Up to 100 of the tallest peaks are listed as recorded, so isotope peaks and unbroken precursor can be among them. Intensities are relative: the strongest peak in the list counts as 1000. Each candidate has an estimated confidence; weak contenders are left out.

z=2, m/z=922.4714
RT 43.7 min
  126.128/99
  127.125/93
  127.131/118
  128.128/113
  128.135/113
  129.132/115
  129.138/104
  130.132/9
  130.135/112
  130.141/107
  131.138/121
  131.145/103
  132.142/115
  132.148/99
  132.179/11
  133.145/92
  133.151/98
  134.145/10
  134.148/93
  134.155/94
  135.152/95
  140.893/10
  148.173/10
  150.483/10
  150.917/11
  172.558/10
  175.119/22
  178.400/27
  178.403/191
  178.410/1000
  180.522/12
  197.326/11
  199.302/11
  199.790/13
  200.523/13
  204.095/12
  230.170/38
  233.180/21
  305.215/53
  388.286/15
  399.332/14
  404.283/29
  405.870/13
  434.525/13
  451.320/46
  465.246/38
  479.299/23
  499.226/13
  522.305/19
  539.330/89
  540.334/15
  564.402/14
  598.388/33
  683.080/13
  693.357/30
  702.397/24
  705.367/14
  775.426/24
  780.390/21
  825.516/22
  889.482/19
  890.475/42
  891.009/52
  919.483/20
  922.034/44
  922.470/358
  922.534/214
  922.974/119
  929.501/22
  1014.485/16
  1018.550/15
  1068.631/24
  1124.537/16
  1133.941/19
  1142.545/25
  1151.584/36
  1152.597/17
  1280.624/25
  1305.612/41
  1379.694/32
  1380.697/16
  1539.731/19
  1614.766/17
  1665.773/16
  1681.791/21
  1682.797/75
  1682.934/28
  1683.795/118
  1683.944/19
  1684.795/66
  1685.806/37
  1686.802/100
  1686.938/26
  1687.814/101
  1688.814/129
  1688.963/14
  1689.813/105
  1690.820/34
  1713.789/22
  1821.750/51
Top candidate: [TMTpro]-C[Carbamidomethyl]VESFSQYPPLGR
Match probability: 90%
Other possibilities: none
PTMs: a TMTpro tag on the N-terminus and carbamidomethylation on C1
Theoretical neutral mass: 1842.9259 Da
Precursor mass error: +1.3 ppm
Explained intensity: 48%
Cleavages seen: 8 of 12
Source protein: Elongation factor 1-alpha 2 (EEF1A2, Q05639)
Organism: Homo sapiens
Measured neutral mass: 1842.928 Da
Stretches of unproven order: F5-S6, P9-G12
Annotated peaks: 126.128 is reporter ion, 127.125 is reporter ion, 127.131 is reporter ion, 128.128 is reporter ion, 128.135 is reporter ion, 129.132 is reporter ion, 129.138 is reporter ion, 130.132 is reporter ion, 130.135 is reporter ion, 130.141 is reporter ion, 131.138 is reporter ion, 131.145 is reporter ion, 132.142 is reporter ion, 132.148 is reporter ion, 133.145 is reporter ion, 133.151 is reporter ion, 134.145 is reporter ion, 134.148 is reporter ion, 134.155 is reporter ion, 135.152 is reporter ion, 175.119 is y1, 305.215 is tag ion, 465.246 is b1, 522.305 is y5-NH3, 539.330 is y5, 540.334 is y5 isotope, 693.357 is b3, 702.397 is y6, 780.390 is b4, 922.470 is p 2+, 922.974 is p 2+ isotope, 1014.485 is b6, 1124.537 is b7-H2O, 1142.545 is b7, 1151.584 is y10, 1152.597 is y10 isotope, 1280.624 is y11, 1305.612 is b8, 1379.694 is y12, 1380.697 is y12 isotope

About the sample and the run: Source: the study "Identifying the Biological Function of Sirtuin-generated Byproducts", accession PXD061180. The sample was obtained from Homo sapiens. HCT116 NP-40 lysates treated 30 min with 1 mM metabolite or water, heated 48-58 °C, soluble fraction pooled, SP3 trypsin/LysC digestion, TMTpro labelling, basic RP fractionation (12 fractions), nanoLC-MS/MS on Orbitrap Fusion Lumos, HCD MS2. Sample details: strain: HCT116; material: cell lysate; extract: soluble fraction after 48-58 °C heat gradient; multiplexed treatments: water control, O-acetyl-ADP-ribose, ADP-ribose, nicotinamide, NAD, AMP (1 mM each). Proteins were proteolysed with trypsin. MS instrument: Orbitrap Fusion Lumos | fragmentation: HCD.